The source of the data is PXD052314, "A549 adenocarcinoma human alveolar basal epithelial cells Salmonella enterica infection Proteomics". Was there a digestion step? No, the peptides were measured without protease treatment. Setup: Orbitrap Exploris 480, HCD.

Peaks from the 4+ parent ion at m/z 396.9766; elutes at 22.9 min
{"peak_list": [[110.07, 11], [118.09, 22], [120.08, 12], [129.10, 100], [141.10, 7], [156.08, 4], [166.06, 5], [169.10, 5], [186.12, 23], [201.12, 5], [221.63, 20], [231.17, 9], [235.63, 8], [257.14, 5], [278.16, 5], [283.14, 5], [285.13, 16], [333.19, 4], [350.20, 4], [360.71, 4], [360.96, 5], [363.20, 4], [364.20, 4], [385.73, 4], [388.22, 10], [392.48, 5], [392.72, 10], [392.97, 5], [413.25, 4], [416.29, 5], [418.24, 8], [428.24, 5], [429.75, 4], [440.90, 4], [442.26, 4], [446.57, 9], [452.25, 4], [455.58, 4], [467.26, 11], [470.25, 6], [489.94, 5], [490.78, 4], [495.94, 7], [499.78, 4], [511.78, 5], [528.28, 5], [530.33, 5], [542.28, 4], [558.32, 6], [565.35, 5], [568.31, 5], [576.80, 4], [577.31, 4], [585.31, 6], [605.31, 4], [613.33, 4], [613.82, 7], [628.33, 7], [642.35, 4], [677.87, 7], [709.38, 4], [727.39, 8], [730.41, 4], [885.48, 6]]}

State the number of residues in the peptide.
Length: 15 residues.

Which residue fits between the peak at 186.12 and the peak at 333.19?
Subtraction gives 147.07, which matches the residue mass of phenylalanine (F) (147.07).

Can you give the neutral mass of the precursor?
1583.877 Da. Working: subtract the proton mass 1.00728 from the m/z, then multiply by 4.

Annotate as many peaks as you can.
y1 +V = 118.09 | y2 +L = 231.17 | y4 +GK = 416.29 | y5 +N = 530.33 | y7 +AE = 730.41 | y8++ +K = 429.75 | y11++ +GTV = 558.32 | y12+++ +H = 418.24 | y13+++ +F = 467.26 | b2 +GK = 186.12 | b3 +F = 333.19 | b4 +H = 470.25 | b4++ = 235.63 | b7 +GTV = 727.39 | b7++ = 364.20 | b8++ +K = 428.24 | b10++ +AE = 528.28 | b11++ +N = 585.31 | b12++ +G = 613.82 | b13++ +K = 677.87 | b13+++ = 452.25 | b14+++ +L = 489.94 | y6-NH3 = 642.35 | b2-NH3 = 169.10 | b7-H2O = 709.38 | b11-NH3++ = 576.80 | a4 = 442.26 | prec-H2O++++ = 392.48 | prec-NH3++++ = 392.72 | internal TV = 201.12 | internal FH-CO = 257.14 | internal FH = 285.13 | internal NGKL = 413.25 | imm H = 110.07 | imm F = 120.08 | prec-NH3++++ iso1 = 392.97

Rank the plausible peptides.
GKFHGTVKAENGKLV
Confidence: 99%

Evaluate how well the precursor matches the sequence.
The expected m/z is 396.9769, making the error -0.7 ppm.

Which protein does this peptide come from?
Glyceraldehyde-3-phosphate dehydrogenase (GAPDH, P04406, Homo sapiens), residues 54 to 68.